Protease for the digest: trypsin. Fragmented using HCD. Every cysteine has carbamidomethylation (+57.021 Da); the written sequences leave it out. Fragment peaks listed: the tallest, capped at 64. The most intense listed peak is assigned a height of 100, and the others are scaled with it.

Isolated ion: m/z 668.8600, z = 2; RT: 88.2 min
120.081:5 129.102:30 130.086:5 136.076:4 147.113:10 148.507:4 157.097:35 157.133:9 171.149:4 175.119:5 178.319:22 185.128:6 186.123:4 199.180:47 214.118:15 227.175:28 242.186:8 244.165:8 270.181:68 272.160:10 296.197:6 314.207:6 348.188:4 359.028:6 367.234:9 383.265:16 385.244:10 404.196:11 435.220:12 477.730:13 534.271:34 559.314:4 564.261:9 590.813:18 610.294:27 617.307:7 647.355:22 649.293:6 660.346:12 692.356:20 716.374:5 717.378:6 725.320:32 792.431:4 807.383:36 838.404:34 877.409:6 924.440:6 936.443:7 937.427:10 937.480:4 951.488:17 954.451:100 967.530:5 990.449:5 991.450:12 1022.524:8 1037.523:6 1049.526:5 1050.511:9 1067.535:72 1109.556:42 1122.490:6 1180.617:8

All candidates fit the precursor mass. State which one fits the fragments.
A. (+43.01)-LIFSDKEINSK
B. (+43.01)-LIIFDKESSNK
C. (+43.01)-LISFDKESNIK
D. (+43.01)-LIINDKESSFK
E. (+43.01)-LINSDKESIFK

Choose B, (+43.01)-LIIFDKESSNK.

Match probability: 85%
Fragment ions:
- y8, 954.45
- y9, 1067.54
- b2, 270.18
- internal II-28, 199.18
- y7, 807.38
- b1, 157.10
- y9^2, 534.27
- a1, 129.10
- internal II, 227.18
- y6, 692.36
- y10^2, 590.81
- b3, 383.27
- y8^2, 477.73
- p-17^2, 660.35
- y4, 435.22
- y7^2, 404.20
- y1, 147.11
- y8-17, 937.43
- y5, 564.26
- y9-17, 1050.51
- a2, 242.19
- y10, 1180.62
- y8-18, 936.44
- imm(F), 120.08
- y9-18, 1049.53
- y1-17, 130.09
- y3, 348.19